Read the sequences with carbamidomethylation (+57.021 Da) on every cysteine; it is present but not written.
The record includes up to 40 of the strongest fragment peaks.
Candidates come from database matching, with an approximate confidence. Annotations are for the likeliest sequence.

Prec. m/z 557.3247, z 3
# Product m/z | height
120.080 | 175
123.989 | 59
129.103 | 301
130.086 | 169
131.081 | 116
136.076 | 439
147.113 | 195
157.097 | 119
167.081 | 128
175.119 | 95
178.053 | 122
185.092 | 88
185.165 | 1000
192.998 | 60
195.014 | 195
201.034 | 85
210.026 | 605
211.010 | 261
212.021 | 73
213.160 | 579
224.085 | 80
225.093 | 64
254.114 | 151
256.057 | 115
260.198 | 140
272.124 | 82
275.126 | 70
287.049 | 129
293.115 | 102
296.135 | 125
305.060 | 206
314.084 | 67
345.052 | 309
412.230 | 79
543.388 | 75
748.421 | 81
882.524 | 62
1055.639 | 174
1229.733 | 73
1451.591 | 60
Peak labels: 129.103: y1-H2O, 130.086: y1-NH3, 147.113: y1, 185.165: a2, 213.160: b2, 254.114: internal PSS-H2O, 260.198: y2, 272.124: internal PSS, 543.388: y5, 1055.639: y10
Proposed peptides:
1) IVMPSSPSEAKGLLLK, probability 0.90
PTMs: none; Elemental formula: C75H132N18O22S; Calculated monoisotopic mass: 1668.9484 Da; Precursor error: +2.3 ppm; Explained intensity: 40%; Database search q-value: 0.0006; Source protein: 3-methyl-2-oxobutanoate dehydrogenase (2-methylpropanoyl-transferring) (LtaPh_3501600, A0A640KSL7); Location: 188-203; Precursor neutral mass: 1668.952 Da; Order taken from the database: I1-V2, M3-S6, P7-K11, G12-L14

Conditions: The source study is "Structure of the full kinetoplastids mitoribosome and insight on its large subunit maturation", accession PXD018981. The study covers Leishmania tarentolae and Trypanosoma cruzi cruzi. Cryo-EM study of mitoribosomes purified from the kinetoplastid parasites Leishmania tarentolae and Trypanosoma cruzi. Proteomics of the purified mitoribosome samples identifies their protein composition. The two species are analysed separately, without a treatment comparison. The sample was digested using trypsin. Spectra were acquired by HCD fragmentation; the instrument was Q Exactive.